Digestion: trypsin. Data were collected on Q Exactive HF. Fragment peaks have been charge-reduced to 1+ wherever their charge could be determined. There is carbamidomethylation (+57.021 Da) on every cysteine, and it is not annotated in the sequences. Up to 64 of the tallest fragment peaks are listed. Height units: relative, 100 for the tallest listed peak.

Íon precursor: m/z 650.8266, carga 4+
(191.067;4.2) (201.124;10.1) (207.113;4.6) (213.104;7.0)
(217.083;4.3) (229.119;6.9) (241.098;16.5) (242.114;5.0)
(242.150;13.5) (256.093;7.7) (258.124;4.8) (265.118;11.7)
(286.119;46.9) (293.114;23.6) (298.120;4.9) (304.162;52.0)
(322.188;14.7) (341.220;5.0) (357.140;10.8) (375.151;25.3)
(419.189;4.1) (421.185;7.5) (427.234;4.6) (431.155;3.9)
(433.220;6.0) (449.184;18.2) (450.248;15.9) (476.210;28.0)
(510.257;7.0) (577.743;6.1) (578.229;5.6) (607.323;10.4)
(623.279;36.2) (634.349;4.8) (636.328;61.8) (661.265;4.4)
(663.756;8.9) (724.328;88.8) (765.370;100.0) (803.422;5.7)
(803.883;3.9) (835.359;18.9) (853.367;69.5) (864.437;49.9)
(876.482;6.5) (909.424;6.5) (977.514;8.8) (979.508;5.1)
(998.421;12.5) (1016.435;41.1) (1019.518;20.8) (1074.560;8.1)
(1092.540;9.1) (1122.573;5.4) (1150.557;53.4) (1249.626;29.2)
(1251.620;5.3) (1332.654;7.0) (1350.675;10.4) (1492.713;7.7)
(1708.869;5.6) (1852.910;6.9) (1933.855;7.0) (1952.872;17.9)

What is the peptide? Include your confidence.
LQVEHPVSEMVTGTDLVEWQFR (confidence 0.99)

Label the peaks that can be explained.
y5 = 765.370; y4 = 636.328; b10 = 1150.557; b5 2+ = 304.162; y6 = 864.437; b11 = 1249.626; internal-TGTD = 375.151; b9 = 1019.518; y3 = 450.248; y2 = 322.188; b2 = 242.150; b5 = 607.323; b12 = 1350.675; internal-VT = 201.124; y8 = 1092.540; y7 = 977.514; b12-H2O = 1332.654; b9 2+ = 510.257; internal-VE = 229.119; y3-NH3 = 433.220; b3 = 341.220; internal-SE = 217.083; b15-NH3 2+ = 803.883

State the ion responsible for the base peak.
m/z: 765.370 | Ion: y5 | Description: the last 5 residues (EWQFR), charge 1+

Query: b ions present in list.
b2, b3, b5, b9, b10, b11 and b12.